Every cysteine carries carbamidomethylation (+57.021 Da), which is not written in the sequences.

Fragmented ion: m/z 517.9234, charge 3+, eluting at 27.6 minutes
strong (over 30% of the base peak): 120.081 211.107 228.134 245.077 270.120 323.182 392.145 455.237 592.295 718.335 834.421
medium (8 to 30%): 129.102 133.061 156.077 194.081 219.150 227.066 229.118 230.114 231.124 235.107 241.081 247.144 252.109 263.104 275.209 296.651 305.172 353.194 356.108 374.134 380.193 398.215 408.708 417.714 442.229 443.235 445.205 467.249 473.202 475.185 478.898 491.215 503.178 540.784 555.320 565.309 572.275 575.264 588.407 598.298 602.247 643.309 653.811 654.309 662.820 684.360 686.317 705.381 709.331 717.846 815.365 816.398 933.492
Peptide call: VQEDFVEIHGKHN
P(correct): 0.99
Chemical formula: C68H102N20O22; Calculated mass: 1550.7478 Da; Cleavages seen: 11 of 12; Measured neutral mass: 1550.748 Da; Order taken from the database: V1-Q2
Peak assignments: 120.081 = imm F, 133.061 = y1, 211.107 = b2-NH3, 219.150 = int(FV-CO), 227.066 = int(ED-H2O), 228.134 = b2, 229.118 = int(VE), 235.107 = int(DF-CO), 245.077 = int(ED), 247.144 = int(FV), 252.109 = y2-H2O, 263.104 = int(DF), 270.120 = y2, 296.651 = y5²⁺, 323.182 = int(HGK), 353.194 = y6²⁺, 374.134 = int(EDF-H2O), 380.193 = int(EIH), 392.145 = int(EDF), 398.215 = y3, 408.708 = y7-H2O²⁺, 417.714 = y7²⁺, 455.237 = y4, 467.249 = y8²⁺, 491.215 = int(EDFV), 540.784 = y9²⁺, 575.264 = y5-NH3, 592.295 = y5, 598.298 = y10²⁺, 602.247 = b5-NH3, 653.811 = y11-H2O²⁺, 654.309 = y11-NH3²⁺, 662.820 = y11²⁺, 705.381 = y6, 717.846 = y12-H2O²⁺, 718.335 = b6, 834.421 = y7, 933.492 = y8

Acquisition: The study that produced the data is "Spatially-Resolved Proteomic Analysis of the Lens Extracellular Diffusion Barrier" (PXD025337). The sample was sourced from Bos taurus. Sample conditions: material: lens cortex (laser capture microdissected). Proteins were proteolysed with trypsin. Fragmentation: HCD; instrument: Q Exactive Plus.